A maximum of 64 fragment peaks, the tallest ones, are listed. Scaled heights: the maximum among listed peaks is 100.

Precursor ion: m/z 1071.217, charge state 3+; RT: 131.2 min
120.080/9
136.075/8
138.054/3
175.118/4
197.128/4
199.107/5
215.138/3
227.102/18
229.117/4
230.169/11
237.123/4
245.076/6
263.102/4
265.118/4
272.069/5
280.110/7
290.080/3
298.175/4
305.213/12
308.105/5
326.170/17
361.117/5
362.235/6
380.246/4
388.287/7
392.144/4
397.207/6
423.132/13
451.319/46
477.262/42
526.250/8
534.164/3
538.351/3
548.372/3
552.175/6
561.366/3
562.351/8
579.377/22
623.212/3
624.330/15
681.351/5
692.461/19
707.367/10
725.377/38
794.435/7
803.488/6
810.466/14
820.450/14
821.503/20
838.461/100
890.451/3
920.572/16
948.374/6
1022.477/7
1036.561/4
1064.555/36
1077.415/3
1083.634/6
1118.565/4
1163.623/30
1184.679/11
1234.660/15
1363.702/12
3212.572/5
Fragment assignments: 120.080 is Imm-F, 136.075 is Imm-Y, 197.128 is internal TL-H2O, 199.107 is internal PE-CO, 215.138 is internal TL, 227.102 is internal PE, 229.117 is internal EV, 237.123 is internal TY-CO, 245.076 is internal DE, 263.102 is internal N[Deamidated]F, 265.118 is internal TY, 272.069 is internal EC[Carbamidomethyl]-H2O, 280.110 is internal C[Carbamidomethyl]F-CO, 290.080 is internal EC[Carbamidomethyl], 305.213 is tag ion, 308.105 is internal C[Carbamidomethyl]F, 326.170 is internal PEV, 361.117 is internal AEC[Carbamidomethyl], 362.235 is b1, 392.144 is internal FDE, 397.207 is internal PEVA, 423.132 is internal C[Carbamidomethyl]FD, 451.319 is y1, 477.262 is b2, 526.250 is internal PEVAE, 552.175 is internal EC[Carbamidomethyl]FD, 561.366 is y2-H2O, 562.351 is y2-NH3, 579.377 is y2, 624.330 is b3, 692.461 is y3, 707.367 is b4-H2O, 725.377 is b4, 803.488 is y4-H2O, 810.466 is a5, 820.450 is b5-H2O, 821.503 is y4, 838.461 is b5, 920.572 is y5, 1036.561 is a7, 1064.555 is b7, 1083.634 is y6, 1163.623 is b8, 1184.679 is y7, 1234.660 is b9, 1363.702 is b10
Best hit: [TMTpro]-GN[Deamidated]FTLPEVAEC[Carbamidomethyl]FDEITYVELQK[TMTpro] (0.99)
Modifications: a TMTpro tag on the N-terminus, deamidation on N2, carbamidomethylation on C11 and a TMTpro tag on K22 | Molecular formula: C133[13C]14H225N27[15N]4O46S | Monoisotopic mass: 3210.6292 Da | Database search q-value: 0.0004 | Organism: Mus musculus | Precursor neutral mass: 3210.629 Da

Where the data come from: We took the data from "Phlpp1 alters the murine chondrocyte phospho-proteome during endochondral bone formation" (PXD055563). The sample was sourced from Mus musculus. The proteins underwent trypsin digestion. Instrument used: Orbitrap Fusion Lumos.